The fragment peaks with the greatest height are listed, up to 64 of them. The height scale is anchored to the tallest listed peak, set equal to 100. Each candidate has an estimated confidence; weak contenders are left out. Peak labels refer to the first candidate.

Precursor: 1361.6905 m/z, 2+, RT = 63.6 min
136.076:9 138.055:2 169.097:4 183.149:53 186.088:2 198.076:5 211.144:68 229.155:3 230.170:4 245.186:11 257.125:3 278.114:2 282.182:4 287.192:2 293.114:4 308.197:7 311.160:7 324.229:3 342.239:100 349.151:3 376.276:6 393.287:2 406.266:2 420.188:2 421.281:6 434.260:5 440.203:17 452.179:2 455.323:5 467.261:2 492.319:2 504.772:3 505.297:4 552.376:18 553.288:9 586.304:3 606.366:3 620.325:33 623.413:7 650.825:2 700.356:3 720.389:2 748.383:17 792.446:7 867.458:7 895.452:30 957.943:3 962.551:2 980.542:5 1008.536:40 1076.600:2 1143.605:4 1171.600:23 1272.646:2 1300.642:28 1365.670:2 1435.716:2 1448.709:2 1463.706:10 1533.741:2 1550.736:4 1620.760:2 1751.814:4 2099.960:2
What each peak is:
y2 245.19
y3 342.24
y4 455.32
y5 552.38
y6 623.41
b1 287.19
b2 434.26
b3 505.30
b4 620.33
b5 748.38
b6 895.45
b7 1008.54
b8 1171.60
b9 1300.64
b10 1463.71
b11 1550.74
b13 1751.81
b16 2099.96
y3-H2O 324.23
a2 406.27
a5 720.39
a6 867.46
a7 980.54
a8 1143.61
a9 1272.65
a10 1435.72
internal-AP 169.10
internal-PL-CO 183.15
internal-GQ 186.09
internal-PL 211.14
internal-GQA 257.13
internal-NY 278.11
internal-APL 282.18
internal-YE 293.11
internal-PLP 308.20
internal-YGQ 349.15
internal-YGQA 420.19
internal-PLPL 421.28
internal-YSSN 452.18
imm Y 136.08
intact tag 230.17
Proposed peptide: [TMT6plex]-GFADQFLYEYSSNYGQAPLPLL
ID confidence: firm
Modifications: a TMT 6/10/11-plex tag on the N-terminus; Formula: C126[13C]4H185N26[15N]O37; Calculated mass: 2721.3529 Da; Explained intensity: 86%; Cleavages seen: 17 of 21; Organism: Mus musculus

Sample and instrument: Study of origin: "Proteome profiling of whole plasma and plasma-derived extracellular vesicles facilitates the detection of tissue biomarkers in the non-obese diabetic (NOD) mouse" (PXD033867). The origin of the sample is Mus musculus. Sample conditions: strain: NOD; fraction: HiRIEF fraction 01. Protease: trypsin. Data were collected with HCD fragmentation on Q Exactive HF.